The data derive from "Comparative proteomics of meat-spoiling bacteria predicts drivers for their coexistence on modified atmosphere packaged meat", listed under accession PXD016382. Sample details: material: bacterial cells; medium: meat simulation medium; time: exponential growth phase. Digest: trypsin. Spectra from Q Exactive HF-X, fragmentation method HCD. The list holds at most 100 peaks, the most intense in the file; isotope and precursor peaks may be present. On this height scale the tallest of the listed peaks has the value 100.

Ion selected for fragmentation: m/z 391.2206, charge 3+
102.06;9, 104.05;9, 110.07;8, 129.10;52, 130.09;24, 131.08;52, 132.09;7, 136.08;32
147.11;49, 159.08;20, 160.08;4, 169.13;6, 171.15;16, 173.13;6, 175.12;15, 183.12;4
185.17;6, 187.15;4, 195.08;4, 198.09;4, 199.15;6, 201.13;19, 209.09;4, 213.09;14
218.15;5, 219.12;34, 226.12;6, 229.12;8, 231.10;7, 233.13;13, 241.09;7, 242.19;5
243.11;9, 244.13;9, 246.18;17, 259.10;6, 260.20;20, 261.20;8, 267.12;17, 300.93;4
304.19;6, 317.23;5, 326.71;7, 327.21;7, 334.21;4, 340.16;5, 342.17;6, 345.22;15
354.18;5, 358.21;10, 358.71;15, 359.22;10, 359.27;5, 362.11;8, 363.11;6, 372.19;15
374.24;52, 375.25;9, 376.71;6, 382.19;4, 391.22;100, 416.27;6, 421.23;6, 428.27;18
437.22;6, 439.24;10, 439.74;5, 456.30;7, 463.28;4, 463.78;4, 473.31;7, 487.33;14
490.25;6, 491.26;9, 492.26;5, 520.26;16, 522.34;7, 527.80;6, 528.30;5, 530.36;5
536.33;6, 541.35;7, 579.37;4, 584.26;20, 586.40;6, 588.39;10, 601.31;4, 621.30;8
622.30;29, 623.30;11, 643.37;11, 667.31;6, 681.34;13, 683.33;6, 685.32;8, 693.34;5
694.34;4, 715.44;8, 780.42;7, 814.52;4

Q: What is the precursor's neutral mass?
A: 1170.640 Da, where the mass equals 3 times (m/z − 1.00728).

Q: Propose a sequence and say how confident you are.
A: DKQPDTIGGLK [firm, 99%]

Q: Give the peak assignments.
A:
- 129.10: y1-H2O
- 130.09: y1-NH3
- 147.11: y1
- 226.12: b2-H2O
- 242.19: y2-H2O
- 244.13: b2
- 260.20: y2
- 261.20: y2 iso1
- 317.23: y3
- 354.18: b3-H2O
- 372.19: b3
- 374.24: y4
- 375.25: y4 iso1
- 391.22: precursor^3
- 487.33: y5
- 588.39: y6
- 667.31: b6-H2O
- 685.32: b6
Looks chimeric with: VEEVELKPTK, charge 3, m/z 391.23; its peaks: b2 229.12, y3 345.22, y4 473.31, y5 586.40, y6 715.44, y7 814.52